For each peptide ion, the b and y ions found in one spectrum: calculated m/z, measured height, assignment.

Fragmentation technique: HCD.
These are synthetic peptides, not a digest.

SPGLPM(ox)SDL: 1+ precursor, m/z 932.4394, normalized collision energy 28
578.25 = 100 y5
242.11 = 6 b3
355.20 = 5 b4
845.41 = 4 y8
599.29 = 4 b6
801.34 = 3 b8
691.33 = 3 y6
481.20 = 2 y4
686.32 = 2 b7
452.25 = 1 b5
748.35 = 1 y7
185.09 = 1 b2
334.16 = 1 y3
247.13 = 1 y2
132.10 = 1 y1

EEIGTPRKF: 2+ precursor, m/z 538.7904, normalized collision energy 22
705.40 = 100 y6
409.75 = 99 y7^2
547.34 = 62 y4
259.09 = 59 b2
818.49 = 49 y7
474.27 = 22 y8^2
372.18 = 17 b3
648.38 = 17 y5
456.25 = 11 b8^2
166.09 = 10 y1

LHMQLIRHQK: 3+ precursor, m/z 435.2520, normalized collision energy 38
251.15 = 100 b2
794.50 = 58 y6
527.30 = 29 y8^2
922.56 = 28 y7
681.42 = 24 y5
147.11 = 22 y1
568.33 = 19 y4
1053.60 = 15 y8
412.23 = 14 y3
382.19 = 13 b3
510.25 = 13 b4
461.78 = 11 y7^2
595.83 = 10 y9^2
623.33 = 4 b5
275.17 = 4 y2

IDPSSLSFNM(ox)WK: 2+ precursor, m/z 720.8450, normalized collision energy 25
606.79 = 100 y10^2
828.37 = 16 y6
147.11 = 11 y1
1212.57 = 9 y10
1115.52 = 9 y9
1028.49 = 7 y8
229.12 = 7 b2
741.34 = 4 y5
613.32 = 4 b6
664.30 = 4 y11^2
941.45 = 4 y7
500.24 = 3 b5
594.27 = 2 y4
1327.60 = 2 y11
333.19 = 2 y2
700.35 = 1 b7

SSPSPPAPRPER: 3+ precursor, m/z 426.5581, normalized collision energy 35
460.26 = 100 y8^2
503.78 = 53 y9^2
552.30 = 42 y10^2
411.73 = 25 y7^2
175.12 = 13 y1
175.07 = 8 b2
822.46 = 3 y7
401.21 = 2 y3
363.21 = 2 y6^2
654.37 = 1 y5

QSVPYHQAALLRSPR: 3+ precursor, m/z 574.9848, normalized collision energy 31
704.89 = 100 y12^2
574.84 = 21 y10^2
754.43 = 10 y13^2
656.37 = 10 y11^2
506.31 = 7 y9^2
797.94 = 7 y14^2
216.10 = 6 b2
315.17 = 5 b3
175.12 = 3 y1
442.28 = 2 y8^2
272.17 = 1 y2
359.20 = 1 y3
774.92 = 1 b14^2
406.76 = 1 y7^2
712.34 = 1 b6